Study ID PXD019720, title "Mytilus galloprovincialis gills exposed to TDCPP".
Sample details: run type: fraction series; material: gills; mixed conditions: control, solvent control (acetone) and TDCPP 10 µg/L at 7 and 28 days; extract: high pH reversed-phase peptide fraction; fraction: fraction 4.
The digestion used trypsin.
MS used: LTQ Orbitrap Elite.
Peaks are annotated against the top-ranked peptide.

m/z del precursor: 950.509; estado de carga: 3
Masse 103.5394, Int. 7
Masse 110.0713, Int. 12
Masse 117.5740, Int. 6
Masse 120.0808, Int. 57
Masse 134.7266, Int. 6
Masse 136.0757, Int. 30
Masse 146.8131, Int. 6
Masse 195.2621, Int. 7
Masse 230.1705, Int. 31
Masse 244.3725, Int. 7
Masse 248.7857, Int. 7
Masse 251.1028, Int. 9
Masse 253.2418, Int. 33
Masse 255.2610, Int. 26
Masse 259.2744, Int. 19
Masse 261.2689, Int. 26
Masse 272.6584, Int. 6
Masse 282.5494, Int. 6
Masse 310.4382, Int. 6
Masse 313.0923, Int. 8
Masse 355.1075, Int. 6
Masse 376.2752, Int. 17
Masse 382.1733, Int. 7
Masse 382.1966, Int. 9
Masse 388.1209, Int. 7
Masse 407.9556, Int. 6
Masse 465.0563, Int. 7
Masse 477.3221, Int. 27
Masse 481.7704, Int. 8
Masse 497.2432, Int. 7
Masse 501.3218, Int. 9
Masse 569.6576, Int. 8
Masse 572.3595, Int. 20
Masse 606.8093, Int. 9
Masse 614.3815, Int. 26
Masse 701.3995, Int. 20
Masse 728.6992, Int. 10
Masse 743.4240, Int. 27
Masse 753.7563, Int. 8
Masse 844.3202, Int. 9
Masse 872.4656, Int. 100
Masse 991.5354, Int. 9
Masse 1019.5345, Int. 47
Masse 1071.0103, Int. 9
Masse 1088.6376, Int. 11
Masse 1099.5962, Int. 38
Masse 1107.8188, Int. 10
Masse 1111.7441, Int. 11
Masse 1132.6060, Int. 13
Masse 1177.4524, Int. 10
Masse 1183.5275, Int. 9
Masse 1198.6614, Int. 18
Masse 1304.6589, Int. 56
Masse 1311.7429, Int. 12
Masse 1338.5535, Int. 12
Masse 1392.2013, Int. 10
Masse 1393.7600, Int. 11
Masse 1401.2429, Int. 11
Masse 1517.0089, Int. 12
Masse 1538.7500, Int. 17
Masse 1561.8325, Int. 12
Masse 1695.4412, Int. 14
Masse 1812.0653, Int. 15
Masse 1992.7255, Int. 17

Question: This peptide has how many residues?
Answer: 22 residues long.

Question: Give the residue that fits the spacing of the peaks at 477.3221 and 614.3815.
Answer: A gap of 137.0594 fits histidine (H), residue mass 137.0589.

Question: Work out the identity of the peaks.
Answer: 376.2752 is y1, 477.3221 is y2, 614.3815 is y3, 743.4240 is y4, 1099.5962 is y7, 1198.6614 is y8, 1311.7429 is y9, 501.3218 is b3, 572.3595 is b4, 701.3995 is b5, 872.4656 is b7, 1019.5345 is b8, 1304.6589 is b11, 991.5354 is a8, 110.0713 is imm H, 120.0808 is imm F, 136.0757 is imm Y, 230.1705 is intact tag

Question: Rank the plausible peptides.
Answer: (tmt)-LSAAEGNFLGDYALVENLEHTK(tmt)
Estimated probability: 0.99

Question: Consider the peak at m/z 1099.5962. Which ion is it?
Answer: Ion: y7. m/z: 1099.5962. Corresponds to the last 7 residues (ENLEHTK), charge 1+.

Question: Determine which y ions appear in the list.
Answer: y1, y2, y3, y4, y7, y8 and y9.

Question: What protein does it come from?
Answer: Dynein heavy chain, axonemal (MGAL_10B063050, A0A8B6DPS1), residues 3603 to 3624 (shared; other genes: 1).